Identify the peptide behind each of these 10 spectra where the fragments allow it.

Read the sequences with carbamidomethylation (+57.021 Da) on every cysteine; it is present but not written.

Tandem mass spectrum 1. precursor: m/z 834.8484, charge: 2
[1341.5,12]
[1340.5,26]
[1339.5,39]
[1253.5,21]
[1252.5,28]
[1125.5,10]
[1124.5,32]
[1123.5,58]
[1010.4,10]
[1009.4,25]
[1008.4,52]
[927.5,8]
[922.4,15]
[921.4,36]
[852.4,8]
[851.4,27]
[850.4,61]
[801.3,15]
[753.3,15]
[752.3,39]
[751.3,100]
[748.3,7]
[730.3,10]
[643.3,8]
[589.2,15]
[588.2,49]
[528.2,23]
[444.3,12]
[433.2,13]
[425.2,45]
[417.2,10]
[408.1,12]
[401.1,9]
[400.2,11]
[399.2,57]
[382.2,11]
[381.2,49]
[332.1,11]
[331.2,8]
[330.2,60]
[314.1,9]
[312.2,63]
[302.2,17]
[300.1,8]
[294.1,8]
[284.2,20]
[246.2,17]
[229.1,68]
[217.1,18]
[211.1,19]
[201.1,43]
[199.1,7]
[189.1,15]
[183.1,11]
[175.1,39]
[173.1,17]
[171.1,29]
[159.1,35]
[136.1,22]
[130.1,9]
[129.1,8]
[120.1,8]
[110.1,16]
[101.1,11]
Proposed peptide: none found

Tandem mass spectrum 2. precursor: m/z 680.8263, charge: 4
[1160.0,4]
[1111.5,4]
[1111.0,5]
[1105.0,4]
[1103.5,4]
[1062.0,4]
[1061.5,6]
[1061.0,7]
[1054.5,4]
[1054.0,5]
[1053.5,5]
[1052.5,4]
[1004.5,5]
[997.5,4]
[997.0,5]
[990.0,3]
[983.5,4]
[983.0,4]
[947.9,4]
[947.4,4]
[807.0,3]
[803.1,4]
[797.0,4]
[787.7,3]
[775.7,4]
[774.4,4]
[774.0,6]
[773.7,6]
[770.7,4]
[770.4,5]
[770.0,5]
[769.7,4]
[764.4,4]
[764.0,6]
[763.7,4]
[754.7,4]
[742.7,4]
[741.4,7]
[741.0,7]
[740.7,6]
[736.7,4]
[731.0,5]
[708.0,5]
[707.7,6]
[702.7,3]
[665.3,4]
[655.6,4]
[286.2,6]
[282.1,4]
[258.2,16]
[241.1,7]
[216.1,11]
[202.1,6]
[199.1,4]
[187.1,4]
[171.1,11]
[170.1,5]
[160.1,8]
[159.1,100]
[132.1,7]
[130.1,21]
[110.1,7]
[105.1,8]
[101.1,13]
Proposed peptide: unassigned

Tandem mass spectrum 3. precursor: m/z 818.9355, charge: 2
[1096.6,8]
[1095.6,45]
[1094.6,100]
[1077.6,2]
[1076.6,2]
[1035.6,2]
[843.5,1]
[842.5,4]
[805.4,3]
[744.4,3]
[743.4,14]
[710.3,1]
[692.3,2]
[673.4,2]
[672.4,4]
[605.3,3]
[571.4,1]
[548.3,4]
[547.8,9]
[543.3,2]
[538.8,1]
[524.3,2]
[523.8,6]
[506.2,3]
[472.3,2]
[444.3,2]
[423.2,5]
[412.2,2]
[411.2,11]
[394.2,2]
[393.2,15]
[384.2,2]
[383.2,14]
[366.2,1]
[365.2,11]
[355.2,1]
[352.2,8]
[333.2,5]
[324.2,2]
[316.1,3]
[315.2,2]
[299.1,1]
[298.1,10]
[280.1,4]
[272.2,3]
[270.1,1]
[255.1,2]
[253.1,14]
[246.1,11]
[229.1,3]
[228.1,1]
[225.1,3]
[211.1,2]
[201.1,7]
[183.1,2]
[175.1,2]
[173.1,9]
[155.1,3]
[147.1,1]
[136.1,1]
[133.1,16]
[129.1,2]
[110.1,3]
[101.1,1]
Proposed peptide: (ac)-KLKMPGPAS(ph)VIM(ox)VK [high, 98%]
Bonds covered: 5 of 13
Fragment ions:
- y2-NH3, 229.1
- y2, 246.1
- y3, 393.2
- y4, 506.2
- y10^2, 547.8
- y5, 605.3
- y8-H3PO4, 842.5
- y8-H3PO4 iso1, 843.5
- y10-H2O, 1076.6
- y10, 1094.6
- y10 iso1, 1095.6

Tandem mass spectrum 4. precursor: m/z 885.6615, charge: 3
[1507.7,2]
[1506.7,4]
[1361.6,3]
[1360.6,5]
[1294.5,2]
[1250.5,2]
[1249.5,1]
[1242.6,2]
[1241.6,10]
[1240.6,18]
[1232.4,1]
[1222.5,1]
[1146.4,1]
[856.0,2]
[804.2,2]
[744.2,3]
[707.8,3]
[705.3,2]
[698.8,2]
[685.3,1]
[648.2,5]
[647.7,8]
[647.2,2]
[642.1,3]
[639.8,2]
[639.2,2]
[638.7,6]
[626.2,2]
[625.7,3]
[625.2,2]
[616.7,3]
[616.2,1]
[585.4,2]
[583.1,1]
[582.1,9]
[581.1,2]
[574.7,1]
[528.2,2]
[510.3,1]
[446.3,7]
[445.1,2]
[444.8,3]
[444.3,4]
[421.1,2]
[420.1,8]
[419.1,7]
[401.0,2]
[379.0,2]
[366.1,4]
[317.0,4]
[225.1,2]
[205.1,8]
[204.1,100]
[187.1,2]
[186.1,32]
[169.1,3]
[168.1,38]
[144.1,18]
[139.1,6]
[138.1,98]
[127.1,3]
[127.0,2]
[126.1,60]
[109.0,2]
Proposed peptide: not identified

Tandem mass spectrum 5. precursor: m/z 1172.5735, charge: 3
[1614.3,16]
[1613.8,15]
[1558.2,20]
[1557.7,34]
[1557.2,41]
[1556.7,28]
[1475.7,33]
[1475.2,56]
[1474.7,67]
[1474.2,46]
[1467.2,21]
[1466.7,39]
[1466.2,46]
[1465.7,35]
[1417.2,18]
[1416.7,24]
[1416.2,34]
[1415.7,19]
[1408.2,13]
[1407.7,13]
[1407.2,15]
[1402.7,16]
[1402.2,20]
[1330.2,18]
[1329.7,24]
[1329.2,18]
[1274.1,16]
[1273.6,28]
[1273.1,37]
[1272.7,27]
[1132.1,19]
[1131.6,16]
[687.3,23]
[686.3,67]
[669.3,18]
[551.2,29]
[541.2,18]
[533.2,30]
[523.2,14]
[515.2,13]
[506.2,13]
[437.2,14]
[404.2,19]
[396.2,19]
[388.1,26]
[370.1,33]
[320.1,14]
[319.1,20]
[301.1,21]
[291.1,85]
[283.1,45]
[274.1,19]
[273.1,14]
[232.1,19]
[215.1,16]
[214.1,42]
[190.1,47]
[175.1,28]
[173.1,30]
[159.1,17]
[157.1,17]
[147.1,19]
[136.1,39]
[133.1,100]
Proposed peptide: unknown

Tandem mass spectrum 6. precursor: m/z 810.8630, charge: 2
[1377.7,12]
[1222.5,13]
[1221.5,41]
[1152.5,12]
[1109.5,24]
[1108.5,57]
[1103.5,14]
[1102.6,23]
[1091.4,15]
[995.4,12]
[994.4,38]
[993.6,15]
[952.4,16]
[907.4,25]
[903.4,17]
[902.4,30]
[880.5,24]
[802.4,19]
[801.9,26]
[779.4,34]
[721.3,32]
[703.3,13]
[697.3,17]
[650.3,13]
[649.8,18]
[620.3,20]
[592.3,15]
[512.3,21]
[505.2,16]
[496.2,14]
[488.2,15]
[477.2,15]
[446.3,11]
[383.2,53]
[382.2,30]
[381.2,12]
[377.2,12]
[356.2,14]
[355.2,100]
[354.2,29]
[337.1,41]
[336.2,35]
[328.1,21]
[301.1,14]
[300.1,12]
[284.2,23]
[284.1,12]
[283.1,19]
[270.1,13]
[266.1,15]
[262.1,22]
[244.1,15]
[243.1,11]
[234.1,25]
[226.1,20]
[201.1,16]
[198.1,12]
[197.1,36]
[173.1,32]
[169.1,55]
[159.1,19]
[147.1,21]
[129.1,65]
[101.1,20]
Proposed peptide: unknown

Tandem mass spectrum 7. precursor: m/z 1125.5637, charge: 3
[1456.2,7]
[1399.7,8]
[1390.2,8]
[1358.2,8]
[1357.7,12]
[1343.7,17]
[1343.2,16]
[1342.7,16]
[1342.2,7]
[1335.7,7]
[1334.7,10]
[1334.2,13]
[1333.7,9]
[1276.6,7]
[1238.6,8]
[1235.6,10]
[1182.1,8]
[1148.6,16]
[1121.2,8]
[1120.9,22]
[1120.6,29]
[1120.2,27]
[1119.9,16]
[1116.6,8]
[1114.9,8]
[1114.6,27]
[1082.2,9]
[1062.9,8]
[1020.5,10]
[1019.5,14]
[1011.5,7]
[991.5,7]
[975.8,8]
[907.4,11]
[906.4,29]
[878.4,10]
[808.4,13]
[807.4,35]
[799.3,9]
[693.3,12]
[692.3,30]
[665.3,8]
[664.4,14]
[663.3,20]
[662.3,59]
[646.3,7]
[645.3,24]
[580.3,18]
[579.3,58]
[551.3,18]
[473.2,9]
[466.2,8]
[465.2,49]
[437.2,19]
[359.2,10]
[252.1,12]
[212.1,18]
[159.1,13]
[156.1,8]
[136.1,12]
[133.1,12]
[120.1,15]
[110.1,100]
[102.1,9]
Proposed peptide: unassigned

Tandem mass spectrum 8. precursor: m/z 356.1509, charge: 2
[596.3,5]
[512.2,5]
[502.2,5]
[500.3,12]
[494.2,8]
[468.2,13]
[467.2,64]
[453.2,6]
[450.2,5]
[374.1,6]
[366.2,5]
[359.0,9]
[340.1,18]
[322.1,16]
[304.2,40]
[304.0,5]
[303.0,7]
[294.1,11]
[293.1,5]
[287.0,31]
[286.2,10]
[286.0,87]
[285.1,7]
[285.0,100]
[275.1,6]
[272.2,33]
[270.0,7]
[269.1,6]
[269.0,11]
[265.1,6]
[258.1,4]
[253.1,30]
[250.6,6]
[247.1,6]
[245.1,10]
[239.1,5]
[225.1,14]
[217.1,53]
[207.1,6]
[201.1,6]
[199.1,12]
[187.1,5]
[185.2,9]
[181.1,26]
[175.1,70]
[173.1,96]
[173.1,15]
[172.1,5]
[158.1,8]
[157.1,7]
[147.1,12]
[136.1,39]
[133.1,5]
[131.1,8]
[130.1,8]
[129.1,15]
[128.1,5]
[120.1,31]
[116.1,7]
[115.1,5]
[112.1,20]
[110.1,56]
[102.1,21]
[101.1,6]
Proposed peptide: unknown

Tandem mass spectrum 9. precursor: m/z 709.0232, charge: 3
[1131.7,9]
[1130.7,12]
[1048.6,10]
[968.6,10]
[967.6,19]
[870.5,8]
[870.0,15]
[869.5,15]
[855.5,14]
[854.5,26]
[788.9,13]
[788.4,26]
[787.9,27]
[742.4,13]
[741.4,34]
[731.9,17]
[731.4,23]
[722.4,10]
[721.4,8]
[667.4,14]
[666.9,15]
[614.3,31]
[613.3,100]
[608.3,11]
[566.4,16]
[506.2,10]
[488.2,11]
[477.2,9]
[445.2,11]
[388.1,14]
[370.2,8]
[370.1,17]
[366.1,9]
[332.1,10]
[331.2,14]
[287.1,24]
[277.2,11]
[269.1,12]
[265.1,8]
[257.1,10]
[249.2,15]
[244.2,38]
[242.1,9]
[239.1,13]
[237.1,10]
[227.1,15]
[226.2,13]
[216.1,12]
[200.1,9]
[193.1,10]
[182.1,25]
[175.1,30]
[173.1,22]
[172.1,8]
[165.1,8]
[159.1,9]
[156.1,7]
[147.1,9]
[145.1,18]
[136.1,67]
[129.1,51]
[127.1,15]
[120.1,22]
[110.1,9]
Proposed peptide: unassigned

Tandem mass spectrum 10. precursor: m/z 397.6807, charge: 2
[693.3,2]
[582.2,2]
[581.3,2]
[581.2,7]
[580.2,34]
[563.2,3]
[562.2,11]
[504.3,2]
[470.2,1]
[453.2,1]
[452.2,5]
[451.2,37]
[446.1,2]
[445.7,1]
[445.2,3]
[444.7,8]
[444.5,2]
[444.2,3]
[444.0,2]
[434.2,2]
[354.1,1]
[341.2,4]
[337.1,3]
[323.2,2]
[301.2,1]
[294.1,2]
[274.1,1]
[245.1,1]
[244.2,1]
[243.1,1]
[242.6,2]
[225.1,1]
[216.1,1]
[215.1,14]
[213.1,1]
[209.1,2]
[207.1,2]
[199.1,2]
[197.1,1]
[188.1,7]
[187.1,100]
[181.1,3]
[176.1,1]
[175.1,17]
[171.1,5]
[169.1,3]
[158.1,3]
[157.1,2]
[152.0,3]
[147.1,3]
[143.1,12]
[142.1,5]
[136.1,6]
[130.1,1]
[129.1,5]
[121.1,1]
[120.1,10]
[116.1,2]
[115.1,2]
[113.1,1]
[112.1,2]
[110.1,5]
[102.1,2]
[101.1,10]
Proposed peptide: no confident match

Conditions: Species sampled: Oryza sativa. The study asks how the rice NAC transcription factor ONAC023 is moved into the nucleus under drought and heat stress. Anti-FLAG immunoprecipitation followed by mass spectrometry was done on seedlings of a line overexpressing FLAG-tagged ONAC023 and on wild-type seedlings, after drought or heat stress, in two repeats, to find interacting proteins. Note that the instrument was LTQ Orbitrap Velos. Expect fragment mass errors of up to 0.5 m/z.